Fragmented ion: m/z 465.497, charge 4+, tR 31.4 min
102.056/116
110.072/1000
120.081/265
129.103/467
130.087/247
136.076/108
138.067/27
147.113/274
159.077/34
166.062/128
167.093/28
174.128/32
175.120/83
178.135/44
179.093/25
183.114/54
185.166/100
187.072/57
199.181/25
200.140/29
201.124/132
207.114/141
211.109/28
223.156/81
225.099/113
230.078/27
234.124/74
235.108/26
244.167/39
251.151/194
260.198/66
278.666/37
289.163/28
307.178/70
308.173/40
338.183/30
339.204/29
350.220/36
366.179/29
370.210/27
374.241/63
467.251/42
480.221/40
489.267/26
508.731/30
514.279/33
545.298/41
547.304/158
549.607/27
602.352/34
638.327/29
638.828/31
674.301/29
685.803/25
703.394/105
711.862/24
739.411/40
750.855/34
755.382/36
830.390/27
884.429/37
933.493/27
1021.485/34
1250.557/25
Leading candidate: VLHSFGEGVH(cam)HLDNLK
Confidence in the match: 90%
Modifications: carbamidomethylation on H10
Elemental formula: C83H127N25O24
Calculated mass: 1857.9486 Da
Explained intensity: 70%
Bonds covered: 12 of 15
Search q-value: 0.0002
Precursor neutral mass: 1857.959 Da
Order not fixed by the main ion series: V1-L2, G6-E7, G8-V9
Peak annotations: {"y1": 147.11, "y2": 260.20, "y3": 374.24, "y4": 489.27, "y5": 602.35, "y6": 739.41, "y6++": 370.21, "y7": 933.49, "y7++": 467.25, "y9++": 545.30, "y11++": 638.33, "y12++": 711.86, "y13++": 755.38, "y14+++": 549.61, "b3": 350.22, "y1-H2O": 129.10, "y1-NH3": 130.09, "a2": 185.17, "int. GE-CO": 159.08, "int. GE": 187.07, "int. SF-CO": 207.11, "int. LH-CO": 223.16, "int. HS": 225.10, "int. DN": 230.08, "int. SF": 235.11, "int. LH": 251.15, "int. LHS": 338.18, "int. HLD": 366.18, "int. EGVH(cam)": 480.22, "imm(E)": 102.06, "imm(H)": 110.07, "imm(F)": 120.08, "y11++ isotope": 638.83}

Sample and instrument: Biological source: Equus caballus. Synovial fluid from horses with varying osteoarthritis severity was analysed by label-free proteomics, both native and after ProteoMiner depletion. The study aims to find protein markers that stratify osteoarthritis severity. Conditions of this sample: material: synovial fluid; extract: native (no depletion). enzyme=trypsin. Tandem mass spectra were obtained on Q Exactive.